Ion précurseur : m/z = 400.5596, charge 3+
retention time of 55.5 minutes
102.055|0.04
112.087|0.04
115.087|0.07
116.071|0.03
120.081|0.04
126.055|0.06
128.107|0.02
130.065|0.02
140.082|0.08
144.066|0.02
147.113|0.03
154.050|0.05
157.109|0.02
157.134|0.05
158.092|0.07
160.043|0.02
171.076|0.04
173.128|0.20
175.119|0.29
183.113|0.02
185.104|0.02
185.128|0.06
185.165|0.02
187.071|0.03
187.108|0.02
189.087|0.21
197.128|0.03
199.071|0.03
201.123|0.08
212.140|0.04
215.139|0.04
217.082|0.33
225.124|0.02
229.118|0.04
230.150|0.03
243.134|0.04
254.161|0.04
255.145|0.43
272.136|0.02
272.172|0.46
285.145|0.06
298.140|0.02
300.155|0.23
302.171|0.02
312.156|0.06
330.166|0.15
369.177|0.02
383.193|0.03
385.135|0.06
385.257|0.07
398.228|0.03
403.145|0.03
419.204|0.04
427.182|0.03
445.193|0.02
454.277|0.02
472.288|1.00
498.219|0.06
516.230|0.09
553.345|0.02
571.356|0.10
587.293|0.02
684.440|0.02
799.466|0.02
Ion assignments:
175.119 → y1 +R
272.172 → y2 +P
385.257 → y3 +I
472.288 → y4 +S
571.356 → y5 +V
684.440 → y6 +L
799.466 → y7 +D
217.082 → b2 +SE
330.166 → b3 +I
516.230 → b5 +AD
157.109 → y1-18
158.092 → y1-17
254.161 → y2-18
255.145 → y2-17
454.277 → y4-18
553.345 → y5-18
199.071 → b2-18
312.156 → b3-18
383.193 → b4-18
498.219 → b5-18
189.087 → a2
302.171 → a3
157.134 → IA-28 internal
173.128 → SI-28 internal
183.113 → SI-18 internal
185.128 → IA internal
187.071 → AD internal
187.108 → VS internal
201.123 → SI internal
215.139 → EI-28 internal
225.124 → EI-18 internal
229.118 → DL internal
243.134 → EI internal
300.155 → IAD internal
102.055 → E immonium
112.087 → R-17 immonium
Top candidate: SEIADLVSIPR - 99%
Molecular formula: C52H90N14O18
Mass error: +1.0 ppm
Share of listed intensity explained: 82%
Bonds covered: 9 of 10
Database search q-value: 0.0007
Protein: YdbS-like PH domain-containing protein (Synpcc7942_1616, Q31MS3)
Residues: 70-80
Taxon: Synechococcus elongatus
Observed mass: 1198.657 Da
Termini: one end was not made by the enzyme

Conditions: Sample origin: Synechococcus elongatus PCC 7942 = FACHB-805. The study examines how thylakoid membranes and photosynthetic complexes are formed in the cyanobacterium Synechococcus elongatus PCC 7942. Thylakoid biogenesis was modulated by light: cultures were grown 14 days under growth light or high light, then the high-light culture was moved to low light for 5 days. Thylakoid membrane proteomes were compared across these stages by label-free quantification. Proteins were cut into peptides with trypsin. Acquisition instrument: Q Exactive.